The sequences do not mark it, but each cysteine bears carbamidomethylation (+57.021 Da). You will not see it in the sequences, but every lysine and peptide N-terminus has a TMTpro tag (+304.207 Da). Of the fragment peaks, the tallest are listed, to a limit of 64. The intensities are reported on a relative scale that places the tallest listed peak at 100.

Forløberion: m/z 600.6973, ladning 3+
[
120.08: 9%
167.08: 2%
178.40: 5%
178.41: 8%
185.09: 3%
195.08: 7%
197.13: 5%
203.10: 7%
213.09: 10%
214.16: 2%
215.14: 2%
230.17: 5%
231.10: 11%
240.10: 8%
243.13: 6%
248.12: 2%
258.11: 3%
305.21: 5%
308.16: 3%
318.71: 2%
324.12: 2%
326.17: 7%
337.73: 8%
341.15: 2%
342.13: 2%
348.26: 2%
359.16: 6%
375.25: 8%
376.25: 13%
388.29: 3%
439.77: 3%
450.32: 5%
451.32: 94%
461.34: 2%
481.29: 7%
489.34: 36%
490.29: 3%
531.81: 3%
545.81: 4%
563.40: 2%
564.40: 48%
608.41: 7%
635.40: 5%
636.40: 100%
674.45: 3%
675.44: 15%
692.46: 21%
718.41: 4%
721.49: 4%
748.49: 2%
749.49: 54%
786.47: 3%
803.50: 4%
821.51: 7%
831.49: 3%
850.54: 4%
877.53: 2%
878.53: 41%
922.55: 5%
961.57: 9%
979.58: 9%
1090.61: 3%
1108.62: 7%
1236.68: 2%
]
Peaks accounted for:
* 451.32 = y1
* 564.40 = y2
* 692.46 = y3
* 821.51 = y4
* 922.55 = y5
* 376.25 = b1
* 489.34 = b2
* 636.40 = b3
* 749.49 = b4
* 878.53 = b5
* 979.58 = b6
* 1108.62 = b7
* 1236.68 = b8
* 674.45 = y3-H2O
* 675.44 = y3-NH3
* 803.50 = y4-H2O
* 961.57 = b6-H2O
* 1090.61 = b7-H2O
* 348.26 = a1
* 461.34 = a2
* 608.41 = a3
* 721.49 = a4
* 850.54 = a5
* 203.10 = int ET-CO
* 213.09 = int ET-H2O
* 215.14 = int LE-CO
* 231.10 = int ET
* 240.10 = int EQ-H2O
* 243.13 = int LE
* 258.11 = int EQ
* 341.15 = int TEQ-H2O
* 359.16 = int TEQ
* 120.08 = immonium F
* 305.21 = tag ion
Match: ALFLETEQLK [almost certain, 99%]
Mods: only the fixed ones
Monoisotopic mass: 1799.0690 Da
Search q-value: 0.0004
Protein match: CD166 antigen (ALCAM, Q13740)
Location: 143-152
Organism: Homo sapiens
Precursor neutral mass: 1799.070 Da
Order taken from the database: none

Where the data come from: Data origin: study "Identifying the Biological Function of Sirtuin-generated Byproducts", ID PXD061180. Origin (species): Homo sapiens. Conditions of this sample: strain: HCT116; material: cell lysate; extract: soluble fraction after 48-58 °C heat gradient; multiplexed treatments: water control, O-acetyl-ADP-ribose, ADP-ribose, nicotinamide, NAD, AMP (1 mM each). The peptides result from digestion with trypsin. Spectra from Orbitrap Fusion Lumos, fragmentation method HCD.